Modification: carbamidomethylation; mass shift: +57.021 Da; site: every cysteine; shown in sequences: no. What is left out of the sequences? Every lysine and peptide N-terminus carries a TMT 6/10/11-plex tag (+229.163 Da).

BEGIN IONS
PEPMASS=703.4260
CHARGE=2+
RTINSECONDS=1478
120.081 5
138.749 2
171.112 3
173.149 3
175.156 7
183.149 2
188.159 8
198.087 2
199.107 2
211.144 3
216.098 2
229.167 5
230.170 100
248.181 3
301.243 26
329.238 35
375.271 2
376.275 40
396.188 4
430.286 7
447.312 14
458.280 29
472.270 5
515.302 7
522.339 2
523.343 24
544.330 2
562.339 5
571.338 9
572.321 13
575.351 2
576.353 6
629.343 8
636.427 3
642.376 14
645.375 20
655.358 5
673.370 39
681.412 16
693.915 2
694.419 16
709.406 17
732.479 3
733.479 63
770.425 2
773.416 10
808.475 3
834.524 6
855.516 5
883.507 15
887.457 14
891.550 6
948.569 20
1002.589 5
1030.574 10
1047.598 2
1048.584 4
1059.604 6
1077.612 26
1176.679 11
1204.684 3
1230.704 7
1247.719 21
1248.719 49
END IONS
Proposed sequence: VEGGTPLFK
Chance of being right: 99%
PTMs: only the fixed ones; Molecular formula: C60[13C]8H110N12[15N]2O17; Theoretical neutral mass: 1404.8382 Da; Mass error: -0.6 ppm; Bonds covered: 8 of 8; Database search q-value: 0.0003; Observed mass: 1404.837 Da; Stretches of unproven order: none
What each peak is:
376.275: y1
523.343: y2
636.427: y3
733.479: y4
834.524: y5
891.550: y6
948.569: y7
1077.612: y8
329.238: b1
458.280: b2
515.302: b3
572.321: b4
673.370: b5
770.425: b6
883.507: b7
1030.574: b8
1059.604: y8-H2O
655.358: b5-H2O
301.243: a1
430.286: a2
544.330: a4
645.375: a5
855.516: a7
694.419: p-H2O++
171.112: internal TP-CO
183.149: internal PL-CO
198.087: internal GGT-H2O
199.107: internal TP
211.144: internal PL
216.098: internal GGT
120.081: imm. F
230.170: intact tag

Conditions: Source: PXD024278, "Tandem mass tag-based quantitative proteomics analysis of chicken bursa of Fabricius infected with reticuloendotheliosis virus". Sample from Gallus gallus. The sample: strain: specific-pathogen-free chicken; material: bursa of Fabricius; fraction: 5. Protein digestion was performed with trypsin. Acquired on Q Exactive Plus with HCD.